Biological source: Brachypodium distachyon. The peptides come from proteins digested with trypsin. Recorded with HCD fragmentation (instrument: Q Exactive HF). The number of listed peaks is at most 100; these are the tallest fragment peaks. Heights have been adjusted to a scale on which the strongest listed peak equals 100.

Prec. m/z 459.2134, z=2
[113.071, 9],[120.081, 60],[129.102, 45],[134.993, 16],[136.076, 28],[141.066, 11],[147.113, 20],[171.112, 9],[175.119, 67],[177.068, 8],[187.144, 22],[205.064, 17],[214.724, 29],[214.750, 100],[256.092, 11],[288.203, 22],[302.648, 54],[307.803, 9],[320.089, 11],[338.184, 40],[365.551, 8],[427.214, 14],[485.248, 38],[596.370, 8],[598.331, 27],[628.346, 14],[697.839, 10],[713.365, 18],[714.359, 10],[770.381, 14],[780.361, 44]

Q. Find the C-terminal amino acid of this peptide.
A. The residue is arginine (R).

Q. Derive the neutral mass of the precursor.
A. The neutral mass is 916.412 Da, from (m/z − 1.00728) × 2.

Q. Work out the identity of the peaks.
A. imm(F) = 120.08, imm(Y) = 136.08, b2-CH4SO+ = 141.07, y1+ = 175.12, a2+ = 177.07, b2+ = 205.06, b3-CH4SO+ = 256.09, b3+ = 320.09, y2+ = 338.18, parent-CH4SO++ = 427.21, y3+ = 485.25, y4+ = 598.33, y5+ = 713.37, y6+ = 770.38

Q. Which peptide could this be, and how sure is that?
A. M[Oxidation]GDLFYR (99%)

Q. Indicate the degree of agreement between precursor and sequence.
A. The computed m/z is 459.2129; the error is therefore +1.0 ppm.

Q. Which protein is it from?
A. V-type proton ATPase catalytic subunit A (LOC100837180, I1HXT6), residues 576 to 582 (shared; other genes: 1).